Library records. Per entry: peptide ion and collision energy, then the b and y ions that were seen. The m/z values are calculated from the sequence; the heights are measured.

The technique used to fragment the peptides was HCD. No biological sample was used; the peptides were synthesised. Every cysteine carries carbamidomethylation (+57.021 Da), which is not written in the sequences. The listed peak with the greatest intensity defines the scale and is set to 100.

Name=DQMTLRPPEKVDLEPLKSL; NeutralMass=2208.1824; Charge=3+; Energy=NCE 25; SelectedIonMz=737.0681
#m/e,Abund,Ion
219.134,43,y2
244.093,100,b2
347.229,29,y3
557.366,43,y5
648.342,29,b11²⁺
705.856,29,b12²⁺
732.919,29,y13²⁺
745.366,57,b6
810.970,14,y14²⁺
826.919,14,b14²⁺
867.512,29,y15²⁺
914.519,29,y8
918.035,71,y16²⁺
931.988,71,b16²⁺
983.556,86,y17²⁺
996.035,43,b17²⁺

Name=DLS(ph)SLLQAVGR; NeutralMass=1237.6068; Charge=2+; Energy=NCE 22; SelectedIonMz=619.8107
#m/e,Abund,Ion
175.119,8,y1
229.118,23,b2
232.140,93,y2
331.209,25,y3
396.117,12,b3
402.246,56,y4
483.149,4,b4
505.755,9,y9²⁺
530.305,73,y5
596.233,21,b5
643.389,100,y6
709.317,15,b6
756.473,20,y7
837.375,9,b7
843.505,23,y8
908.412,12,b8
1007.481,18,b9
1010.503,40,y9

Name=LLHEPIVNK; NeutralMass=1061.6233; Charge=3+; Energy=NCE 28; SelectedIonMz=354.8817
#m/e,Abund,Ion
147.113,40,y1
180.616,3,y3²⁺
227.175,2,b2
237.158,1,y4²⁺
247.142,6,b4²⁺
261.156,89,y2
285.684,14,y5²⁺
295.668,14,b5²⁺
360.224,100,y3
364.234,46,b3
418.735,56,y7²⁺
473.308,25,y4
475.277,59,y8²⁺
493.277,42,b4
570.361,57,y5
590.330,48,b5
699.404,27,y6
703.414,12,b6
802.482,1,b7
836.462,3,y7

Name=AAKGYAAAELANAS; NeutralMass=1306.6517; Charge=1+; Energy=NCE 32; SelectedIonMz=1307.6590
#m/e,Abund,Ion
143.081,4,b2
271.176,15,b3
328.198,21,b4
491.261,76,b5
562.298,100,b6
633.336,73,b7
704.373,50,b8
833.415,53,b9
946.499,38,b10
1017.536,28,b11
1131.579,18,b12
1202.616,9,b13

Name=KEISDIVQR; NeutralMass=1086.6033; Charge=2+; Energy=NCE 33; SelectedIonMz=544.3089
#m/e,Abund,Ion
175.119,84,y1
258.145,18,b2
303.178,16,y2
371.229,12,b3
402.246,18,y3
515.330,100,y4

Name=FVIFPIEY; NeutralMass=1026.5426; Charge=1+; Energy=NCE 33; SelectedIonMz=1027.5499
#m/e,Abund,Ion
182.081,2,y1
247.144,100,b2
311.124,18,y2
360.228,55,b3
424.208,6,y3
507.297,7,b4
521.261,84,y4
604.349,6,b5
668.329,28,y5

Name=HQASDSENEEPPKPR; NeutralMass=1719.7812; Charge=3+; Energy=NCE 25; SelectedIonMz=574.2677
#m/e,Abund,Ion
266.125,29,b2
297.690,86,y5²⁺
497.319,14,y4
499.694,29,b9²⁺
594.372,100,y5
728.339,57,y13²⁺
755.295,29,b7
792.368,29,y14²⁺
869.338,14,b8
998.381,29,b9
1127.424,29,b10